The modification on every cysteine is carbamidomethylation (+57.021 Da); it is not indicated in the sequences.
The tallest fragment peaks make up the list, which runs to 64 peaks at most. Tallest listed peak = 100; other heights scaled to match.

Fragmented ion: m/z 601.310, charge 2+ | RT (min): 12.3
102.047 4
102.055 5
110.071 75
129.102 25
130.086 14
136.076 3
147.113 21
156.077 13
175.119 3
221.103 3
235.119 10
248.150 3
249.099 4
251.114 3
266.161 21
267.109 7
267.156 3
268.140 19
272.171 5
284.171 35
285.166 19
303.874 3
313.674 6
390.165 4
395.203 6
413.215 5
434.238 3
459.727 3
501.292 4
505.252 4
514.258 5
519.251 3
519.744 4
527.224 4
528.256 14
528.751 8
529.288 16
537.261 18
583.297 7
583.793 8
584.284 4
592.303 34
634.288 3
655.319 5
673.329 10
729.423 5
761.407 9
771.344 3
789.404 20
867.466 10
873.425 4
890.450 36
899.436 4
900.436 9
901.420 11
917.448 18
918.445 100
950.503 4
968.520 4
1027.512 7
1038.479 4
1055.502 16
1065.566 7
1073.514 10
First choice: QRPFPYEHK (firm)
Mods: none
Explained intensity: 80%
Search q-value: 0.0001
Taxon: Homo sapiens
Residues whose order the peaks leave open: Q1-R2, P3-F4
Assigned peaks: 918.445 = b7+, 110.071 = imm(H), 890.450 = a7+, 284.171 = y2+, 592.303 = parent-H2O++, 129.102 = y1-H2O+, 147.113 = y1+, 266.161 = y2-H2O+, 789.404 = b6+, 268.140 = b2-NH3+, 285.166 = b2+, 917.448 = y7+, 529.288 = b4+, 1055.502 = b8+, 130.086 = y1-NH3+, 528.256 = b8++, 901.420 = b7-NH3+, 673.329 = y5+, 900.436 = b7-H2O+, 761.407 = a6+, 1027.512 = a8+, 267.109 = EH internal, 395.203 = b6++, 313.674 = b5++, 413.215 = y3+, 655.319 = y5-H2O+, 102.055 = imm(E), 249.099 = EH-H2O internal, 519.744 = b8-NH3++, 501.292 = a4+, 1038.479 = b8-NH3+, 527.224 = PYEH internal, 390.165 = PYE internal, 899.436 = y7-H2O+, 459.727 = b7++, 136.076 = imm(Y), 519.251 = b8-H2O++, 634.288 = PFPYE internal, 771.344 = PFPYEH internal, 267.156 = b2-H2O+

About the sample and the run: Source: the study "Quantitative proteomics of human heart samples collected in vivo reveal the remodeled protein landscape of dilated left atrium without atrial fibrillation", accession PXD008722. The sample is from Homo sapiens. Enzyme used for proteolysis: trypsin. Mass spectrometer: Q Exactive. Fragmentation method: HCD.